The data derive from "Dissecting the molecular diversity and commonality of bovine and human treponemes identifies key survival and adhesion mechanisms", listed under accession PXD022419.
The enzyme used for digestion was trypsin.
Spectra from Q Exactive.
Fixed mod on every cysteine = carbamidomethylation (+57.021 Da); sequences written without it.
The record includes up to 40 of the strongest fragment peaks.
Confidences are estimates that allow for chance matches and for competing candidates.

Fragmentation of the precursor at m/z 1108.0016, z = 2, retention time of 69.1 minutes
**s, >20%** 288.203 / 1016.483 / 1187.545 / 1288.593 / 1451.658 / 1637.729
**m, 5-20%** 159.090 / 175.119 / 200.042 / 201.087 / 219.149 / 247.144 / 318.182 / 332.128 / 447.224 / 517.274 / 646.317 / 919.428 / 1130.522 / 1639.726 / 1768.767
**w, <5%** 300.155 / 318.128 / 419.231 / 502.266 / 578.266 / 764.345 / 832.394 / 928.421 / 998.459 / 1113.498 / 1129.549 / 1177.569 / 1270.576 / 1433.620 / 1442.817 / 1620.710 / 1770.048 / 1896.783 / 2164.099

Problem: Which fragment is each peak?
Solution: 159.090 immonium W, 175.119 y1, 201.087 int. AE, 219.149 a2, 247.144 b2, 288.203 y2, 300.155 int. VAE, 318.128 int. MW, 318.182 b3, 332.128 int. AEM, 419.231 a4, 447.224 b4, 517.274 y4, 578.266 b5, 646.317 y5, 764.345 b6, 832.394 y6, 919.428 y7, 1016.483 y8, 1113.498 y9-NH3, 1130.522 y9, 1187.545 y10, 1270.576 y11-H2O, 1288.593 y11, 1451.658 y12, 1620.710 y13-NH3, 1637.729 y13, 1768.767 y14

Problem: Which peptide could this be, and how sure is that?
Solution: FVAEMWYTGNPSWENDIR (0.99)

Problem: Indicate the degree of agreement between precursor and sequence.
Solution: The theoretical m/z is 1107.9993, which gives an error of +2.1 ppm.

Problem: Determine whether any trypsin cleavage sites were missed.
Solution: The peptide contains none.